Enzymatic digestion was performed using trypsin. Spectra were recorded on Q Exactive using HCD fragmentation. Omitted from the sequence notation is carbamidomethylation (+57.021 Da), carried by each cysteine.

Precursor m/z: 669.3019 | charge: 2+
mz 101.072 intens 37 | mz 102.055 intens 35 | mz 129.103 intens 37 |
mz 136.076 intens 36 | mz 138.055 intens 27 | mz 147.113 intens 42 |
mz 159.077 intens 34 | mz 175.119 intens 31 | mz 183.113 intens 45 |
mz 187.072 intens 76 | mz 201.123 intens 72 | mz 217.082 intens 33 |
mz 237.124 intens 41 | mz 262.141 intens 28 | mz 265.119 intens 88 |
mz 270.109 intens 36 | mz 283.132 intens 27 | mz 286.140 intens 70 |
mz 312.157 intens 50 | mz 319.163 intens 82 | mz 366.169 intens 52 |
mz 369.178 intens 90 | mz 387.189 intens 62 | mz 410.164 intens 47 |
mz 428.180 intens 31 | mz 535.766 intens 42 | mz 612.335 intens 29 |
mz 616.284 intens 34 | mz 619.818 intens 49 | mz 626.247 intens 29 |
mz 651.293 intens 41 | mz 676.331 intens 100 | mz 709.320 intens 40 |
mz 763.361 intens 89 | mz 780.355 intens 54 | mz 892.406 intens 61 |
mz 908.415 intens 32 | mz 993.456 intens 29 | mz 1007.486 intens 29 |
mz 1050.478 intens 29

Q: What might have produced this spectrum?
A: {"EGTGTESPM[+15.9949]IGDK": "90%"}

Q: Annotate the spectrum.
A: 676.331 (y6) | 763.361 (y7) | 319.163 (y3) | 187.072 (b2) | 286.140 (internal IGD) | 892.406 (y8) | 147.113 (y1) | 129.103 (y1-H2O) | 270.109 (b3-H2O) | 102.055 (a1) | 159.077 (a2) | 428.180 (b5-H2O) | 1050.478 (y10) | 993.456 (y9) | 612.335 (y6-CH4SO) | 262.141 (y2)
Probably co-isolated: LSEVQASQAEM[+15.9949]K (2+, m/z 668.82): 201.123 (b2) | 709.320 (y6) | 780.355 (y7) | 908.415 (y8) | 1007.486 (y9)